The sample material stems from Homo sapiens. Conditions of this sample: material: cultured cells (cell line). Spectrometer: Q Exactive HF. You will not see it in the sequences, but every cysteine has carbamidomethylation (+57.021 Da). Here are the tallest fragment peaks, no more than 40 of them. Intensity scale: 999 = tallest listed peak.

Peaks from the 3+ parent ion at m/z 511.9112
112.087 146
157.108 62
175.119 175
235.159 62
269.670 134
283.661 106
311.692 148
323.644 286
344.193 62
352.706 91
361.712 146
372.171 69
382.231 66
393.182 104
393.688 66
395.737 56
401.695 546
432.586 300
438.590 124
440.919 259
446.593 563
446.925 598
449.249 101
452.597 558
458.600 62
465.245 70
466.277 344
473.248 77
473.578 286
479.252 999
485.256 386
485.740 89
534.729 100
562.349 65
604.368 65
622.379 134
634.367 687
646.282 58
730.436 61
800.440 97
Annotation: immonium R-17 112.087; b2^2 157.108; y1 175.119; b3^2 235.159; b4-98^2 269.670; b6-98^2 401.695; y4-17 449.249; y4 466.277; parent-98^3 479.252; b8-98^2 485.740; b8^2 534.729; y6 634.367; y8-98 800.440
Best hit: RRRS(+79.97)PS(+79.97)PAPPPR [very high, 99%]
Modifications: phosphorylation on S4 and phosphorylation on S6
Elemental formula: C58H102N24O21P2
Share of listed intensity explained: 42%
Protein: Serine/arginine repetitive matrix protein 1 (SRRM1, Q8IYB3)
Residues: 557-568
Protein's organism: Homo sapiens
Neutral mass: 1532.712 Da
Order not fixed by the main ion series: S4-S6, P7-A8